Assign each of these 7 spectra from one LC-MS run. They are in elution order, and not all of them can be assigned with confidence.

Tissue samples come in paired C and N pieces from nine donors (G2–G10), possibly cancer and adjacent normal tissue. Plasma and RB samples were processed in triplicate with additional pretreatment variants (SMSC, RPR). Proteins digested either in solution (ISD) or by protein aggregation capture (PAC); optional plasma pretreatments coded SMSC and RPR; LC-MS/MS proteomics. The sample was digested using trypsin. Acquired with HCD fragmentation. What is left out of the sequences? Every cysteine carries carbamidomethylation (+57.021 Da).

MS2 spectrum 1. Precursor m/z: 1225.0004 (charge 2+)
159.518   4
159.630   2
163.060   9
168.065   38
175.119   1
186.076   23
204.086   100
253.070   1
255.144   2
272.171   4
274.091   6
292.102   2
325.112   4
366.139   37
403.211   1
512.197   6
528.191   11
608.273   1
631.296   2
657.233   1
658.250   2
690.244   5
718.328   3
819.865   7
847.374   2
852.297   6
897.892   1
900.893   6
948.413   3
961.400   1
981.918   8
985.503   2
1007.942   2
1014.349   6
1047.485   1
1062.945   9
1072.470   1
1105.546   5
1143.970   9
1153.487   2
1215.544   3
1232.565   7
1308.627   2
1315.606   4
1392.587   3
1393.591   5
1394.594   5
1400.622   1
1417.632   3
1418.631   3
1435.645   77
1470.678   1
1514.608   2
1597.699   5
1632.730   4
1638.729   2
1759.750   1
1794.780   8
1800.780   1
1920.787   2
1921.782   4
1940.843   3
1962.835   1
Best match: ANVTSENNMPR plus an N-glycan near 1216 Da; its composition is open
Confidence in the match: 0.90
Alternatives: none
Peak annotations:
HexNAc-2H2O: 168.065
y1: 175.119
HexNAc-H2O: 186.076
HexNAc: 204.086
y2-NH3: 255.144
y2: 272.171
HexHexNAc: 366.139
y3: 403.211
Hex2HexNAc: 528.191
y5: 631.296
Y1^2+: 718.328
Y2^2+: 819.865
y7: 847.374
Y3^2+: 900.893
y8: 948.413
b9: 961.400
Y4^2+: 981.918
y9: 1047.485
Y5^2+: 1062.945
Y0: 1232.565
Y1: 1435.645
Y2: 1638.729
Y3: 1800.780
Y4: 1962.835

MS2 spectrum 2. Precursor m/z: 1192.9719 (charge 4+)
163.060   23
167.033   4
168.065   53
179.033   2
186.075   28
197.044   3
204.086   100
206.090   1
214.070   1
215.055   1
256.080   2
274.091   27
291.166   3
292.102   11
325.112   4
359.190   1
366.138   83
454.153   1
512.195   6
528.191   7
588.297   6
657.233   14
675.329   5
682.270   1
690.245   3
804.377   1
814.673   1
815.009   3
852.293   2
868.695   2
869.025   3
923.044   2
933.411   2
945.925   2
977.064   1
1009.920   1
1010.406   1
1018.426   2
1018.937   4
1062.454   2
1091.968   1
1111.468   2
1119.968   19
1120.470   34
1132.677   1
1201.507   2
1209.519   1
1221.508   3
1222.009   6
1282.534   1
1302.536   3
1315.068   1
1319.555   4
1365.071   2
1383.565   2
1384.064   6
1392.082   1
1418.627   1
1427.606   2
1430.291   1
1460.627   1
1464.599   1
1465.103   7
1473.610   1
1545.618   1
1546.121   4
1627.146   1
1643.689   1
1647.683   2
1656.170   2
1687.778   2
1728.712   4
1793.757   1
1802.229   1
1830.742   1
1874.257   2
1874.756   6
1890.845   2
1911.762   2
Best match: ENGTDTVQEEEESPAEGSK with an N-glycan of about 2733 Da, composition not settled
Confidence in the match: 0.90
Alternatives: none
Peak annotations:
HexNAc-2H2O: 168.065
HexNAc-H2O: 186.075
HexNAc: 204.086
NeuAc-H2O: 274.091
y3: 291.166
NeuAc: 292.102
HexHexNAc: 366.138
HexHexNAcFuc: 512.195
Hex2HexNAc: 528.191
y6: 588.297
HexHexNAcNeuAc: 657.233
y7: 675.329
y8: 804.377
Y2^3+: 814.673
Y2^3+ 13C: 815.009
Y3^3+: 868.695
Y3^3+ 13C: 869.025
y9: 933.411
Y0^2+: 1018.426
y10: 1062.454
Y1^2+: 1119.968
Y1^2+ 13C: 1120.470
Y2^2+: 1221.508
Y2^2+ 13C: 1222.009
y12-NH3: 1302.536
y12: 1319.555
Y4^2+: 1383.565
y13: 1418.627
Y5^2+: 1464.599
b14: 1545.618

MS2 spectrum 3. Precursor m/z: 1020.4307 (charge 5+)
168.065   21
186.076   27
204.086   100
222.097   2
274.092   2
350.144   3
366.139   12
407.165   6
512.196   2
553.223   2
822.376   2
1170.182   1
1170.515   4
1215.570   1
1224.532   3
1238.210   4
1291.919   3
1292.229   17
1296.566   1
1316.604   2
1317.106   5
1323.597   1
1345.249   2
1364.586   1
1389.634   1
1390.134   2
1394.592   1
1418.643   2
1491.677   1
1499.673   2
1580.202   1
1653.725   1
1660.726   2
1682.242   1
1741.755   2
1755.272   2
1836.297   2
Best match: no reliable match

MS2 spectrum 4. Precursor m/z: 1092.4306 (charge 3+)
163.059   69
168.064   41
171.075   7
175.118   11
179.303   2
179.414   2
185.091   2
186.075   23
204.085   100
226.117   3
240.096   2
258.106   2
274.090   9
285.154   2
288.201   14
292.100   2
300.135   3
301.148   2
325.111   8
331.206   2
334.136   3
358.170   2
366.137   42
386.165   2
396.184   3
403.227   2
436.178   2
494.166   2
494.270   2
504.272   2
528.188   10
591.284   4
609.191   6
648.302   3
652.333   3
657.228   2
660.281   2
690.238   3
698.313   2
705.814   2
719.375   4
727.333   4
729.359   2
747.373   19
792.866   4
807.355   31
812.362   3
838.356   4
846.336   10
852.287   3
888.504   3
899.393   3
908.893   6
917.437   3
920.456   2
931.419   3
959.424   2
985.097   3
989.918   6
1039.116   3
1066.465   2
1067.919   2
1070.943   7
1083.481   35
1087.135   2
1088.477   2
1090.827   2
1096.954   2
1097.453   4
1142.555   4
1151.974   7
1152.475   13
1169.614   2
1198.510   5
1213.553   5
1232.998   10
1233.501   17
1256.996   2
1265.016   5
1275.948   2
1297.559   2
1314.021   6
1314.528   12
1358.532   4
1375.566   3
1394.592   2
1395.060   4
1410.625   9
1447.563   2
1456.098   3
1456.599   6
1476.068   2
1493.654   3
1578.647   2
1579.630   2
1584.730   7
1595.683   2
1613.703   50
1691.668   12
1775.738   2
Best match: M(+15.99)SVCTDNVTDLR, glycosylated (about 1849 Da of glycan, composition uncertain)
Confidence in the match: 0.90
Alternatives: none
Peak annotations:
HexNAc-2H2O: 168.064
b2-CH4SO: 171.075
y1: 175.118
HexNAc-H2O: 186.075
HexNAc: 204.085
y2: 288.201
b3: 334.136
HexHexNAc: 366.137
y3: 403.227
b4: 494.166
y4: 504.272
Hex2HexNAc: 528.188
Y2+Fuc^3+: 660.281
Y2+Fuc^2+: 989.918
Y1+Fuc: 1775.738

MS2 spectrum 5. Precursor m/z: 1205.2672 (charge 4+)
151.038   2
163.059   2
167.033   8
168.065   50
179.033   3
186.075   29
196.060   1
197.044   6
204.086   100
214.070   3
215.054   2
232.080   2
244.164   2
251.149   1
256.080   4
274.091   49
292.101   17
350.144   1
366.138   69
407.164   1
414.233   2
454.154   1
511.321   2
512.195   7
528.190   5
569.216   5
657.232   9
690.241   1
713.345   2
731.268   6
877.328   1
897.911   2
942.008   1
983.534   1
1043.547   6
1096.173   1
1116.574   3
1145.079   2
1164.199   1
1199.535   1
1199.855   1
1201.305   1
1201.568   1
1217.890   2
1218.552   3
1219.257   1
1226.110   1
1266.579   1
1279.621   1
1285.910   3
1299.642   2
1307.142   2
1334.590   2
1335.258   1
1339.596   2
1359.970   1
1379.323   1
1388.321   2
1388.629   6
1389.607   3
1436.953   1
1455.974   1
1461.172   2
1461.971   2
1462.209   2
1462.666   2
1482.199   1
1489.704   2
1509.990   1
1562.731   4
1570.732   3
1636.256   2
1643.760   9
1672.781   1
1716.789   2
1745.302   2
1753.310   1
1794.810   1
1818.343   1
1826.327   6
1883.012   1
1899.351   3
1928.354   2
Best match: none found

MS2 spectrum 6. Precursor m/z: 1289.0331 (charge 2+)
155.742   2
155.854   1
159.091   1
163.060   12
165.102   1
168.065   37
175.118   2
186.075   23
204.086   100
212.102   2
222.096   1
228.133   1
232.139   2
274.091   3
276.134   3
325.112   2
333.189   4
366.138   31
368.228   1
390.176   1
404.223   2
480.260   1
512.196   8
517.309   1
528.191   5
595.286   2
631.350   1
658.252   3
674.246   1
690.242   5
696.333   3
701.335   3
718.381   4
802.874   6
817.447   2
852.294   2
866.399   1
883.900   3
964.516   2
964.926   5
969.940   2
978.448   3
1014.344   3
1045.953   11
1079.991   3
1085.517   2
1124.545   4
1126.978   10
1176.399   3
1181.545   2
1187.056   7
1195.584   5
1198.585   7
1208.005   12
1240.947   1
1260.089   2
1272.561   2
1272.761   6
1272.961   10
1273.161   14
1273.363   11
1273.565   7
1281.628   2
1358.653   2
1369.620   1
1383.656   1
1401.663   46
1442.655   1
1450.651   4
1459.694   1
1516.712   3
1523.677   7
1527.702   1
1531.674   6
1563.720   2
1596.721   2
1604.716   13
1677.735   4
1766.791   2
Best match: FQNITDFWK plus an N-glycan near 1378 Da; its composition is open
Confidence in the match: 0.90
Alternatives: none
Peak annotations:
immonium W: 159.091
HexNAc-2H2O: 168.065
HexNAc-H2O: 186.075
HexNAc: 204.086
internal NI: 228.133
b2: 276.134
y2: 333.189
HexHexNAc: 366.138
b3: 390.176
y3: 480.260
Hex2HexNAc: 528.191
y4: 595.286
y5: 696.333
Y2^2+: 802.874
b7: 866.399
Y3^2+: 883.900
Y4^2+: 964.926
Y5^2+: 1045.953
Y0: 1198.585
Y1: 1401.663
Y3: 1766.791

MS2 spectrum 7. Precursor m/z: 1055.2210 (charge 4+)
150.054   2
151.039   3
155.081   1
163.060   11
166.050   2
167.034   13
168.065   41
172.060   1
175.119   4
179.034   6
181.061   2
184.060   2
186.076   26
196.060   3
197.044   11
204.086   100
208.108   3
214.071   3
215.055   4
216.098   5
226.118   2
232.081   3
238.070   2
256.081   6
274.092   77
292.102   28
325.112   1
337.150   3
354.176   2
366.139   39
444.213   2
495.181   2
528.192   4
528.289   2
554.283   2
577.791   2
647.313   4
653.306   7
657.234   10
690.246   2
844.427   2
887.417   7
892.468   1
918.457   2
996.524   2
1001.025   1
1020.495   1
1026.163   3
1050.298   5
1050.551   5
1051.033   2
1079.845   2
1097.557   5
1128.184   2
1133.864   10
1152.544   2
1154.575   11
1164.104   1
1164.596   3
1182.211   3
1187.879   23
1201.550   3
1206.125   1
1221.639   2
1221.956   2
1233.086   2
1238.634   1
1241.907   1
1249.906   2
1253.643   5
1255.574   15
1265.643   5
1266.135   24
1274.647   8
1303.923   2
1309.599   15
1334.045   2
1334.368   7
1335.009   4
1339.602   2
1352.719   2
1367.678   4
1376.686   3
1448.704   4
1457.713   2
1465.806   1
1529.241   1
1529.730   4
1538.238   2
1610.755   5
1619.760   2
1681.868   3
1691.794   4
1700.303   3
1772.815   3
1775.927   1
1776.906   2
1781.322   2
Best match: QPQPN(+1872.65)VSELVVGPLPHPSYMR
Confidence in the match: 0.90
Alternatives: none
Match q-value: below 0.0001
Order taken from the database: Q1-P2, P4-V6, S7-E8, P13-L14, P15-H16, P17-M20
Peak annotations:
internal GP: 155.081
HexNAc-2H2O: 168.065
y1: 175.119
HexNAc-H2O: 186.076
HexNAc: 204.086
b2-H2O: 208.108
b2: 226.118
NeuAc-H2O: 274.092
NeuAc: 292.102
b3-NH3: 337.150
b3: 354.176
HexHexNAc: 366.139
y7^2+: 444.213
Hex2HexNAc: 528.192
y10^2+: 577.791
b6-NH3: 647.313
y5: 653.306
HexHexNAcNeuAc: 657.234
y7: 887.417
y18^2+: 996.524
Y5^3+: 1079.845
y9: 1097.557
y10: 1154.575
y11: 1253.643
Y1^2+: 1274.647
y12: 1352.719
y13: 1465.806
Y4^2+: 1538.238
y15: 1681.868